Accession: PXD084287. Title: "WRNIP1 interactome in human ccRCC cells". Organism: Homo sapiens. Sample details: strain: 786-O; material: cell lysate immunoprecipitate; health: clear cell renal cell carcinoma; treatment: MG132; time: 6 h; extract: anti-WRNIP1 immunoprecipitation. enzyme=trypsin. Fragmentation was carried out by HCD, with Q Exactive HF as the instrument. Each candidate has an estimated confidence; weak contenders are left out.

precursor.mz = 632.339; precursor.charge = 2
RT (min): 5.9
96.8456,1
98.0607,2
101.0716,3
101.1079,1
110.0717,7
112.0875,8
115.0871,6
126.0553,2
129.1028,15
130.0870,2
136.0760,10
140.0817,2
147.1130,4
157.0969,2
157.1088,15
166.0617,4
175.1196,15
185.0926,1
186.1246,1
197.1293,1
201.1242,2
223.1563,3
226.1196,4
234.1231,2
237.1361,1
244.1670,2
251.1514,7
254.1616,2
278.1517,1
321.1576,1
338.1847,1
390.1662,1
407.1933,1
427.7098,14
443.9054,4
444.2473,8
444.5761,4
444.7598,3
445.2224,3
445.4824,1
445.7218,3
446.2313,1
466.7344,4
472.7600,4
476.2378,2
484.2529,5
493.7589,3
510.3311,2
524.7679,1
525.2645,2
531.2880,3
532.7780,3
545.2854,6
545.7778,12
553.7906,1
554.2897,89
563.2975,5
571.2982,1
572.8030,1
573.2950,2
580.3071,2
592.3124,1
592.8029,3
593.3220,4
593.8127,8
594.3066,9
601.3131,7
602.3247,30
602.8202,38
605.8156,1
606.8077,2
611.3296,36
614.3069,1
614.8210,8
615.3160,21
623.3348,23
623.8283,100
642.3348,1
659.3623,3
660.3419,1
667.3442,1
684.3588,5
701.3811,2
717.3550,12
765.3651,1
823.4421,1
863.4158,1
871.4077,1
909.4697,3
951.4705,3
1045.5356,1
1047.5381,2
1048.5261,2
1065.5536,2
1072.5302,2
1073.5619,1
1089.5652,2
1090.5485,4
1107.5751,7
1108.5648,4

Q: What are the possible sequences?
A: RPQYRPQYR
ID confidence: 99%

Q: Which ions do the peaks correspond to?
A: 101.0716: Imm-Q | 112.0875: Imm-R-NH3 | 136.0760: Imm-Y | 157.1088: y1-H2O | 175.1196: y1 | 226.1196: int(PQ) | 237.1361: b2-NH3 | 254.1616: b2 | 321.1576: y2-NH3 | 338.1847: y2 | 545.2854: b4 | 545.7778: y8-NH3 2+ | 554.2897: y8 2+ | 563.2975: y4 | 623.3348: precursor-H2O 2+ | 623.8283: precursor-NH3 2+ | 642.3348: int(PQYRP) | 684.3588: b5-NH3 | 701.3811: b5 | 909.4697: b7-NH3 | 1072.5302: b8-NH3 | 1089.5652: b8 | 1090.5485: y8-NH3 | 1107.5751: y8

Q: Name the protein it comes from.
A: Y-box-binding protein 3 (YBX3, P16989), residues 225 to 233.

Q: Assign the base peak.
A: The ion precursor-NH3 2+ accounts for m/z 623.8283: the whole peptide after loss of ammonia.